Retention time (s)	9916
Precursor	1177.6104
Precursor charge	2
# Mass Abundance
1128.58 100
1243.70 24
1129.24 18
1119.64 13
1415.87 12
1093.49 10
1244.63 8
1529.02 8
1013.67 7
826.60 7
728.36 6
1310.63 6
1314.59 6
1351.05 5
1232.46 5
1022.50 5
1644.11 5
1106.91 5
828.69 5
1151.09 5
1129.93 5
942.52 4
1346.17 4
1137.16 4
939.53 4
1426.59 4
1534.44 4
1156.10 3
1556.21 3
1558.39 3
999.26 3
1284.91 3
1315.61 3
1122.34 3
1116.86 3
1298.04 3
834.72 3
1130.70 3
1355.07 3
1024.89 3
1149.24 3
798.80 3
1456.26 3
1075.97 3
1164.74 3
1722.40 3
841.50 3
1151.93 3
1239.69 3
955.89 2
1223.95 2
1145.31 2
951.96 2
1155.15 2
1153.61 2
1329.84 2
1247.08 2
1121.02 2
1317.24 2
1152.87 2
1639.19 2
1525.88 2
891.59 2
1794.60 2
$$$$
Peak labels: 728.36 b5-H3PO4, 826.60 b5, 828.69 y7, 841.50 b6-H3PO4, 939.53 b6, 1013.67 b8-H3PO4, 1022.50 b7-H2O, 1093.49 b8-H2O, 1128.58 precursor-H3PO4^2+, 1243.70 y11, 1244.63 y11 M+1, 1415.87 y13, 1525.88 b13-H3PO4, 1529.02 y14, 1644.11 y15
Peptide: (+229.16)-S(+79.97)QSVDITAPGFNPLGGAGK(+229.16) [0.55]; (+229.16)-SQS(+79.97)VDITAPGFNPLGGAGK(+229.16) [0.45]
Taxon: Mus musculus
Precursor neutral mass: 2353.206 Da

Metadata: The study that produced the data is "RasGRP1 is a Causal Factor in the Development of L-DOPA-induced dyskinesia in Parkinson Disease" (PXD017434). The sample analysed here came from Mus musculus. Sample conditions: material: striatum; treatment: L-DOPA; extract: phosphopeptide enrichment (Fe-NTA). The digestion used trypsin. Acquisition details: instrument Orbitrap Fusion, fragmentation CID. Expect fragment mass errors of up to 0.5 m/z.